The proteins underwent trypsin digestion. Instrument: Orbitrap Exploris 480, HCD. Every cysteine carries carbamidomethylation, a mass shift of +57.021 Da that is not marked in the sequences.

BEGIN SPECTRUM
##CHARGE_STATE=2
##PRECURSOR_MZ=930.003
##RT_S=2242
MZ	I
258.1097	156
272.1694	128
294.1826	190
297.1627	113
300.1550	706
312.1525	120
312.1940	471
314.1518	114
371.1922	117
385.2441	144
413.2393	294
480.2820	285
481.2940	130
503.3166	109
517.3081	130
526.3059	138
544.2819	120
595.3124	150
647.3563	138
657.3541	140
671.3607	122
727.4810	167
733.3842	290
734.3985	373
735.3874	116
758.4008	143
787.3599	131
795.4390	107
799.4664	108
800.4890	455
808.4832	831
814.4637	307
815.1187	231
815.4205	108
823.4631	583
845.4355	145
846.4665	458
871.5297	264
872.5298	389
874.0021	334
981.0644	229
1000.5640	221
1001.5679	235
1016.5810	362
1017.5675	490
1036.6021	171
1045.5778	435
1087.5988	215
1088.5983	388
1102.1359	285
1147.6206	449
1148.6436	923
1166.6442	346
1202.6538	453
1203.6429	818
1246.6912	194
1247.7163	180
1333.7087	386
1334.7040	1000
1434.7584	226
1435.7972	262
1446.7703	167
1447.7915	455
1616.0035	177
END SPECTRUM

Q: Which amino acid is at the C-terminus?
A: Arginine, written R.

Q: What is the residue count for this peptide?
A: It has 17 residues.

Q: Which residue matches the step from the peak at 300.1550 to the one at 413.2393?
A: They sit 113.0843 apart, and that matches leucine or isoleucine (L/I) (residue mass 113.0841).

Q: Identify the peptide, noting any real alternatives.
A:
- LGEILMDAGLLSETQLR (very high)

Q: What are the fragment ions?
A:
y4 517.3081
y6 733.3842
y7 846.4665
y8++ 480.2820
y9 1016.5810
y10 1087.5988
y11 1202.6538
y13 1446.7703
b3 300.1550
b4 413.2393
b6 657.3541
a4 385.2441

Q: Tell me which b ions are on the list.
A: b3, b4 and b6.

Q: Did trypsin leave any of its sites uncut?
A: No missed sites.